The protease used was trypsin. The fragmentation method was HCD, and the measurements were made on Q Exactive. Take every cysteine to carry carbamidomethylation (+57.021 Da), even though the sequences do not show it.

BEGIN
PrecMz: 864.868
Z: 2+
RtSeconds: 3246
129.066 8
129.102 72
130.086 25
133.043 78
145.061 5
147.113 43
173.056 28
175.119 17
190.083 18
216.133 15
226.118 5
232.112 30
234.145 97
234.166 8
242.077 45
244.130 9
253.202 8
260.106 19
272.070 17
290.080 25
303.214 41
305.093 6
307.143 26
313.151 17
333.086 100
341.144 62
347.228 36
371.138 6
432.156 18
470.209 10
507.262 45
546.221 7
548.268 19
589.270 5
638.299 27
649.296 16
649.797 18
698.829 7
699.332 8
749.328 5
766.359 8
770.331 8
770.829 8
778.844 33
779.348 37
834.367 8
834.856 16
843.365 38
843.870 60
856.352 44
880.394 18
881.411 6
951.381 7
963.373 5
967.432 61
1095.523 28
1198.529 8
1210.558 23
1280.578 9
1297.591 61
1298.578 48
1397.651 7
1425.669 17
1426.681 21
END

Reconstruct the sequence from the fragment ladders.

For the precursor at m/z 864.868 in charge state 2+, the neutral mass is 1727.721 Da.

y-ion series, C-terminus onward, starting at 19.018 (water plus a proton):
y1 147.113: +128.095 = K
y2 234.145: +87.032 = S
y3 347.228: +113.083 = L/I
y4 507.262: +160.034 = C(+57.02)
y5 638.299: +131.037 = M
y6 766.359: +128.060 = Q
y7 880.394: +114.035 = N
y8 967.432: +87.038 = S
y9 1095.523: +128.091 = K
y10 1210.558: +115.035 = D
y11 1297.591: +87.033 = S
Difference between MH+ and the last y ion: 431.14 = a gap, not read here

b ions, from the N-terminus, starting at a proton (1.007):
b? 173.056: +172.049 = a gap that could be D + G
b? 333.086: +160.030 = C(+57.02)
b? 432.156: +99.070 = V
b? 963.373: +531.217 = a gap, not read here

Result: (172.049 Da)CVSDKSNQMCLSK, incomplete where a mass is shown. I and L are not distinguished.

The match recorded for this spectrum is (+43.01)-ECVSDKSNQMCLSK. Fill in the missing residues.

172.049: (+43.01)-E, 172.048 by calculation
Whole peptide: calculated 1727.728 Da, measured 1727.721.

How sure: highly likely
Peak annotations:
y1+	147.113
y2+	234.145
y3+	347.228
y4+	507.262
y5+	638.299
y6+	766.359
y7+	880.394
y8+	967.432
y9+	1095.523
y9++	548.268
y10+	1210.558
y11+	1297.591
y11++	649.296
y12++	698.829
y13++	778.844
b1+	173.056
b2+	333.086
b3+	432.156
b8+	963.373
b9++	546.221
y1-H2O+	129.102
y1-NH3+	130.086
y2-H2O+	216.133
y6-NH3+	749.328
y13-NH3++	770.331
a1+	145.061
a2+	305.093
prec-NH3++	856.352
int. CV-CO	232.112
int. DK	244.130
int. CV	260.106
C(cam) immonium	133.043
y11++ 13C	649.797
y12++ 13C	699.332
y13-NH3++ 13C	770.829
y13++ 13C	779.348